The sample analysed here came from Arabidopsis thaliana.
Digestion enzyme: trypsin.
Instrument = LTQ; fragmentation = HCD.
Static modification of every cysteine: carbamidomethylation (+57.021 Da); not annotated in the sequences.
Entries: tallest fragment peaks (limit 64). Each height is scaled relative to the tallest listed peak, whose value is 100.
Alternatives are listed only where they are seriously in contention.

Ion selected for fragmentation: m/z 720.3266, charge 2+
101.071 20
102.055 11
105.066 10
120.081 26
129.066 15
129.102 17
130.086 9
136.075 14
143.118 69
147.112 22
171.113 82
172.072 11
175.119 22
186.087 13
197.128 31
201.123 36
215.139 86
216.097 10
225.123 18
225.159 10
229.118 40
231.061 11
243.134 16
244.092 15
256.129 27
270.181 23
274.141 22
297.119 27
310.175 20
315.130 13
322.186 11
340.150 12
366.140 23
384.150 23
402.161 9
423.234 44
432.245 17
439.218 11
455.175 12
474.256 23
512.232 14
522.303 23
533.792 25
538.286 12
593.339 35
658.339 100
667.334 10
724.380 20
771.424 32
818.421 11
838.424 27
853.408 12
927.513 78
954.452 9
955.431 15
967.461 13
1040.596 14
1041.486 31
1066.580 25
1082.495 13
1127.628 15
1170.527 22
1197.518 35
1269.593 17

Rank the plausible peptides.
EIDDENMAVTFR
Certainty: high, 99%

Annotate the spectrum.
215.139 = a2, 423.234 = y3, 1197.518 = y10, 593.339 = y5, 838.424 = y7, 120.081 = imm. F, 522.303 = y4, 175.119 = y1, 724.380 = y6, 225.123 = b2-H2O, 243.134 = b2, 1082.495 = y9, 967.461 = y8, 455.175 = b4-H2O, 340.150 = b3-H2O, 102.055 = a1, 322.186 = y2

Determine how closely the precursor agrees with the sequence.
Error in ppm: -0.8 (calculated m/z 720.3272).

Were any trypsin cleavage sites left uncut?
There are none.

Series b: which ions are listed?
b2.